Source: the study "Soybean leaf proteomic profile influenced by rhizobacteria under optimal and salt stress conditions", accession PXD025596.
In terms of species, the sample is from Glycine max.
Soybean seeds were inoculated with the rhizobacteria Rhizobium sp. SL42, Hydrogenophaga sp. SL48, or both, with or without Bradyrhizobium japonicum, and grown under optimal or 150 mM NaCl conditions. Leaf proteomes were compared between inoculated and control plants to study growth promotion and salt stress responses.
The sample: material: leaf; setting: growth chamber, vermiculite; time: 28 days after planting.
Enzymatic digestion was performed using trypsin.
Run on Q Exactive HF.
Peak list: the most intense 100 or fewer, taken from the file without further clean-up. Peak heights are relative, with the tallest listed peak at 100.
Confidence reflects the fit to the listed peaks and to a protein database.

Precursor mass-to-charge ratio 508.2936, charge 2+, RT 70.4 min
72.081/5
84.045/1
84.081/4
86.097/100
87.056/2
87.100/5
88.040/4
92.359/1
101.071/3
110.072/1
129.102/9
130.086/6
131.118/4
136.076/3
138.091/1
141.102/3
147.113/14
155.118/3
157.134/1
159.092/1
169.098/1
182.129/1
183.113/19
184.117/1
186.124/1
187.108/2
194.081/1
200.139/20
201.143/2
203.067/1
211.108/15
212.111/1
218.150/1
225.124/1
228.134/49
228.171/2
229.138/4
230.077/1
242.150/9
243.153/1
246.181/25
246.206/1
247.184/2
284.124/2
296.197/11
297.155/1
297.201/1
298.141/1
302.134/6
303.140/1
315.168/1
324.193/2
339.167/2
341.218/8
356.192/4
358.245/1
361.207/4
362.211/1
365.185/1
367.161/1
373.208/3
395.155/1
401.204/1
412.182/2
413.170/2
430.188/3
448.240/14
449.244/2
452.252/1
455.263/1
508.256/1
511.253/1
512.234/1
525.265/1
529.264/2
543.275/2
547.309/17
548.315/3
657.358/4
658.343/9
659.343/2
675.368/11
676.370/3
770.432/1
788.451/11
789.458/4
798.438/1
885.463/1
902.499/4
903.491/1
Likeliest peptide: LNIQVSDVK (prob. 0.99)
PTMs: none | Formula: C44H78N12O15 | Explained intensity: 84% | Backbone bonds with an ion: 8 of 8 | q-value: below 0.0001 | Observed mass: 1014.573 Da | Order not fixed by the main ion series: none
Assigned peaks: V immonium 72.081; Q-17 immonium 84.045; K-17 immonium 84.081; L/I immonium 86.097; N immonium 87.056; L/I immonium iso1 87.100; D immonium 88.040; Q immonium 101.071; y1-18 129.102; y1-17 130.086; y1 147.113; int. VS-18 169.098; int. VS 187.108; a2 200.139; a2 iso1 201.143; int. SD 203.067; b2-17 211.108; b2-17 iso1 212.111; b2 228.134; y2-18 228.171; b2 iso1 229.138; int. IQ 242.150; int. IQ iso1 243.153; y2 246.181; y2 iso1 247.184; int. VSD-18 284.124; int. QVS-18 297.155; int. VSD 302.134; int. VSD iso1 303.140; int. QVS 315.168; b3-17 324.193; b3 341.218; int. NIQ 356.192; y3 361.207; y3 iso1 362.211; int. VSDV 401.204; y4 448.240; y4 iso1 449.244; b4-17 452.252; int. NIQV 455.263; y5 547.309; y5 iso1 548.315; y6-18 657.358; y6-17 658.343; y6-17 iso1 659.343; y6 675.368; y6 iso1 676.370; y7 788.451; y7 iso1 789.458; y8-17 885.463; y8 902.499